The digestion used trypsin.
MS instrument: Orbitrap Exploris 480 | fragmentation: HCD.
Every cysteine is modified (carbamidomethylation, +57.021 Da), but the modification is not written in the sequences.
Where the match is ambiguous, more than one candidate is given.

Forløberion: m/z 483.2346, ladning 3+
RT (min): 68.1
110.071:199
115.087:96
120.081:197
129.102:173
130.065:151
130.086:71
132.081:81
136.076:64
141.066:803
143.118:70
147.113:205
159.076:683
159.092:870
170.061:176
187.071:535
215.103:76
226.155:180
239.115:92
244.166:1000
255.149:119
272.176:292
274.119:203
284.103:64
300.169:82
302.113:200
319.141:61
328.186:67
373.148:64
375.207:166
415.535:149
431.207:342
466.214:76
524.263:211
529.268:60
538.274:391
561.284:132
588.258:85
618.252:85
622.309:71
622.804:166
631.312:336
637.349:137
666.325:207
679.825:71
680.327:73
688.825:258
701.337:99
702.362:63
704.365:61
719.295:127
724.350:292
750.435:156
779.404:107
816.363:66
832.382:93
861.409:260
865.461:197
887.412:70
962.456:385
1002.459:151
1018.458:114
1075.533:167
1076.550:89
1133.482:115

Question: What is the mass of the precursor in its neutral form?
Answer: 1446.682 Da, which is the difference m/z − 1.00728 multiplied by 3.

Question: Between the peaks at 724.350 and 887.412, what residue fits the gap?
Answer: Here the gap is 163.062, a match for tyrosine (Y) with its residue mass of 163.063.

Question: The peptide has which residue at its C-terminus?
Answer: Lysine (K).

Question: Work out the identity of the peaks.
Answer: y1 (147.11) | y2 (244.17) | y3 (375.21) | y4 (561.28) | y6 (861.41) | y6++ (431.21) | y7 (962.46) | y8 (1075.53) | y8++ (538.27) | y9++ (631.31) | y10++ (688.83) | b2 (187.07) | b3 (373.15) | b6 (724.35) | b7 (887.41) | y1-H2O (129.10) | y1-NH3 (130.09) | y2-H2O (226.16) | y8-H2O++ (529.27) | y9-H2O++ (622.31) | y9-NH3++ (622.80) | y10-H2O++ (679.83) | a2 (159.08) | int TH (239.12) | int WL-CO (272.18) | int DW-CO (274.12) | int WL (300.17) | int DW (302.11) | int THYW (588.26) | int HYWM (618.25) | immonium H (110.07) | immonium Y (136.08) | immonium W (159.09) | y10-H2O++ M+1 (680.33)

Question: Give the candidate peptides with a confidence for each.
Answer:
* ADWLTHYWMPK (confidence 0.99)